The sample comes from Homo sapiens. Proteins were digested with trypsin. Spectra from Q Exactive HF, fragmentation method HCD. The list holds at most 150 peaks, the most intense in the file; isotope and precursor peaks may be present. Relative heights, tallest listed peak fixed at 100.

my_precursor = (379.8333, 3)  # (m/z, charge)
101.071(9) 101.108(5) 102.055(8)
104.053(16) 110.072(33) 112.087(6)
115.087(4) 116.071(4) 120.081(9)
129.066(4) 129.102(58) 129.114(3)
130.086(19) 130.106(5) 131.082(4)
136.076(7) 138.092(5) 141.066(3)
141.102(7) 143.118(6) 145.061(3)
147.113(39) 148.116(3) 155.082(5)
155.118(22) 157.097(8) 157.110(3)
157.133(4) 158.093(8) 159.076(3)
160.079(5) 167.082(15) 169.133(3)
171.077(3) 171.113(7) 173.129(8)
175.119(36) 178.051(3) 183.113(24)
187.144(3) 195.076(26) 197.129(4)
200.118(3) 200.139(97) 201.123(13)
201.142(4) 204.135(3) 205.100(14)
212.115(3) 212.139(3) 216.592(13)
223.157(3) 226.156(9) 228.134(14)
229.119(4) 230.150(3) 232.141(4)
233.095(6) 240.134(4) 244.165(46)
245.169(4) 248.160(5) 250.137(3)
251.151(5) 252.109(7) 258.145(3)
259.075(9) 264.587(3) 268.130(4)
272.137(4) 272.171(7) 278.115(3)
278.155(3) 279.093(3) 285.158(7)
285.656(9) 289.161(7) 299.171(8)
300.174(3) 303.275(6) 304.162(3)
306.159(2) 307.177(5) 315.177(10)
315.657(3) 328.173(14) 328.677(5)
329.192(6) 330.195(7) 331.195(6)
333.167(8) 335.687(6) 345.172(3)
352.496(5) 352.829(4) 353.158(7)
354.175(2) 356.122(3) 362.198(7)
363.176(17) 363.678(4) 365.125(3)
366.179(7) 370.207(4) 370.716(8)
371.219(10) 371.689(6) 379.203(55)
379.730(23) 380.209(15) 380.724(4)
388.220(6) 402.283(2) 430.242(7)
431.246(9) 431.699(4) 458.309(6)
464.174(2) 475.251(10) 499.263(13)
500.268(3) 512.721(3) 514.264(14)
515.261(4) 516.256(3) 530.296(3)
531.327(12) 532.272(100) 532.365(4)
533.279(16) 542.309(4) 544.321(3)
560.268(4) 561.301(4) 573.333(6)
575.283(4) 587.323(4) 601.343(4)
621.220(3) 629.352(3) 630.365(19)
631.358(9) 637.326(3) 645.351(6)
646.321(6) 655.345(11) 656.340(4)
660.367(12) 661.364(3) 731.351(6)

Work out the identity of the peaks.
- 147.113: y1+ +K
- 248.160: y2+ +T
- 499.263: y4+ +HN
- 250.137: y4++
- 315.657: y5++ +M
- 731.351: y6+ +T
- 366.179: y6++
- 431.699: y7++ +M
- 129.102: y1-H2O+
- 130.086: y1-NH3+
- 230.150: y2-H2O+
- 116.071: y2-NH3++
- 259.075: b2-NH3+
- 621.220: b5-H2O+
- 101.071: a1+
- 101.108: immonium K
- 104.053: immonium M
- 110.072: immonium H
- 130.106: y1-H2O+ iso1
- 148.116: y1+ iso1
- 500.268: y4+ iso1

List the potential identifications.
QM(ox)MTMHNTK
Conf.: probable, 90%
Not ruled out: QMM(ox)TMHNTK, outside chance, 5%

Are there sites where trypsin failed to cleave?
There are none.